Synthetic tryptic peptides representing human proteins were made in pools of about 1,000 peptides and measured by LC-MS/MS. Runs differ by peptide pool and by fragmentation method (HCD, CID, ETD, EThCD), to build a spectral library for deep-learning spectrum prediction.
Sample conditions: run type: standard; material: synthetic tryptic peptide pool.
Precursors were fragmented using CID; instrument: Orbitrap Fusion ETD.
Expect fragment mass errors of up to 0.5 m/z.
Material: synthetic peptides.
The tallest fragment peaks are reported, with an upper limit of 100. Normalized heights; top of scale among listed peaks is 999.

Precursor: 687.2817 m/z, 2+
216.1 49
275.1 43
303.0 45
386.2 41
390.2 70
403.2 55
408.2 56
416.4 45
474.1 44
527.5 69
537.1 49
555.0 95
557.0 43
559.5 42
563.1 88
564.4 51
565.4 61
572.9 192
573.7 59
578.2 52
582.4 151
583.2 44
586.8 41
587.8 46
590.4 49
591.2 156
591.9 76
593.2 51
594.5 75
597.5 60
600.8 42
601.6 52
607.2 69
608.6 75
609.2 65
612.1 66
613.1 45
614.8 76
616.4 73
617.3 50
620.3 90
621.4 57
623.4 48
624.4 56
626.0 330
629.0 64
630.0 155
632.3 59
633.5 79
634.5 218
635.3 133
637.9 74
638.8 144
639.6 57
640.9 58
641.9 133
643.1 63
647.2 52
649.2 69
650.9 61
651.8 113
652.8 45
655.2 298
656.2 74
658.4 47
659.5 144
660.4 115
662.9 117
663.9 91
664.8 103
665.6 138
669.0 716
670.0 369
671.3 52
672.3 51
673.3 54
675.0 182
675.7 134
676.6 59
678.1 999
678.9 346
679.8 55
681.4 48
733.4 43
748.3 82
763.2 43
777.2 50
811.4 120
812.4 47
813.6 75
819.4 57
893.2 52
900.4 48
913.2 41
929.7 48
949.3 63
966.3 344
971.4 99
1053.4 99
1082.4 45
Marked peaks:
y4+: 408.2
y5+: 555.0
y6+: 626.0
y8+: 811.4
y9+: 971.4
b2+: 275.1
b3+: 403.2
b4+: 563.1
b5+: 620.3
b6+: 748.3
b7+: 819.4
b8+: 966.3
b9+: 1053.4
b10++: 591.2
y3-H2O+: 303.0
y5-H2O+: 537.1
y6-NH3+: 609.2
y10-NH3+: 1082.4
b3-NH3+: 386.2
b8-NH3+: 949.3
precursor-H2O++: 678.1
y8+ isotope: 812.4
Sequence: C(+57.02)NQC(+57.02)GKAFSQSS
Probability: 99%
Formula: C53H84N18O21S2; Mass error: -0.8 ppm; Explained intensity: 30%; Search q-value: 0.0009; Cleavage: one end was not made by the enzyme